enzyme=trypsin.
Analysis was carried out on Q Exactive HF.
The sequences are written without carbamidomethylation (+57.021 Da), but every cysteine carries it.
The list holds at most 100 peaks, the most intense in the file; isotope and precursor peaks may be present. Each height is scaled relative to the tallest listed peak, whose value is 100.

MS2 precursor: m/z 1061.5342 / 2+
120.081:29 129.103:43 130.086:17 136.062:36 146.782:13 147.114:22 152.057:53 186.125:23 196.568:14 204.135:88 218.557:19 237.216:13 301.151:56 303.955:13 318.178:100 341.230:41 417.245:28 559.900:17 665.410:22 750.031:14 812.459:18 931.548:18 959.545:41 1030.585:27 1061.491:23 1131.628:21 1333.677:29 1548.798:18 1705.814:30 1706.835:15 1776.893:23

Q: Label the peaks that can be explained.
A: 147.11 y1, 204.14 y2, 318.18 y3, 417.25 y4, 341.23 b3, 665.41 b6, 959.55 b8, 1030.59 b9, 1131.63 b10, 1333.68 b12, 1705.81 b15, 129.10 y1-H2O, 130.09 y1-NH3, 186.13 y2-H2O, 301.15 y3-NH3, 931.55 a8, 120.08 imm. F

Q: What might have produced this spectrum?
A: AIRPVQFFATSDNEEVNGK - 99%

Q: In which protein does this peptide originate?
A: Uncharacterized protein (FOB60_004631, A0A8X7NKM2, Candida parapsilosis), residues 19 to 37.